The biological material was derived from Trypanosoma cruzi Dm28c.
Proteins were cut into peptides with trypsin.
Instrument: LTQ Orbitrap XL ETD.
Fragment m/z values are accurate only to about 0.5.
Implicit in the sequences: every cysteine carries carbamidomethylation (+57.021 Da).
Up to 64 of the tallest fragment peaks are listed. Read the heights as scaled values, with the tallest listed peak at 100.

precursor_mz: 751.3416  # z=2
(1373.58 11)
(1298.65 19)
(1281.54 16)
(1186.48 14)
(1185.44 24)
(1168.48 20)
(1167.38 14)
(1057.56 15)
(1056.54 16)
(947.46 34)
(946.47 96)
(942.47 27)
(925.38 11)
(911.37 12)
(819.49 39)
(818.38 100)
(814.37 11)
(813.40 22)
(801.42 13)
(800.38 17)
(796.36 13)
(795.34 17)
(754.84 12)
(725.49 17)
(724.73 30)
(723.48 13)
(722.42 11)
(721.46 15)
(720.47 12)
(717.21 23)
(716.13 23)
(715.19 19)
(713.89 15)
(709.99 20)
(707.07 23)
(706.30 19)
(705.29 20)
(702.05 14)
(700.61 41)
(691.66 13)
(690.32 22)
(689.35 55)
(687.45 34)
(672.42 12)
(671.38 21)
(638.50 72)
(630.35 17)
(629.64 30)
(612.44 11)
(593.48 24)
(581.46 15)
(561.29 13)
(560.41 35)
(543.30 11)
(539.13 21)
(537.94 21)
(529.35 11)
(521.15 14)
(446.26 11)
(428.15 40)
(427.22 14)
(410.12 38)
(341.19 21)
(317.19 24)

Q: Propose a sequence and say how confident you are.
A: [Gln->pyro-Glu]-QDNSQKEENEIGK (0.99)

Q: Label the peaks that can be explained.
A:
- 317.19: y_3
- 341.19: b_3
- 410.12: b_4-18
- 428.15: b_4
- 446.26: y_4
- 537.94: y_9^2+
- 543.30: y_5-17
- 560.41: y_5
- 561.29: y_5 iso1
- 581.46: y_10^2+
- 638.50: y_11^2+
- 671.38: y_6-18
- 689.35: y_6
- 690.32: y_6 iso1
- 795.34: b_7-18
- 800.38: y_7-18
- 813.40: b_7
- 814.37: b_7 iso1
- 818.38: y_7
- 819.49: y_7 iso1
- 925.38: b_8-17
- 942.47: b_8
- 946.47: y_8
- 947.46: y_8 iso1
- 1056.54: y_9-18 or b_9
- 1167.38: b_10-18
- 1168.48: b_10-17
- 1185.44: b_10
- 1186.48: b_10 iso1
- 1281.54: b_11-17
- 1298.65: b_11
- 1373.58: y_12-17

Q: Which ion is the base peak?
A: The peak at m/z 818.38 is y_7: the last 7 residues (EENEIGK), charge 1+.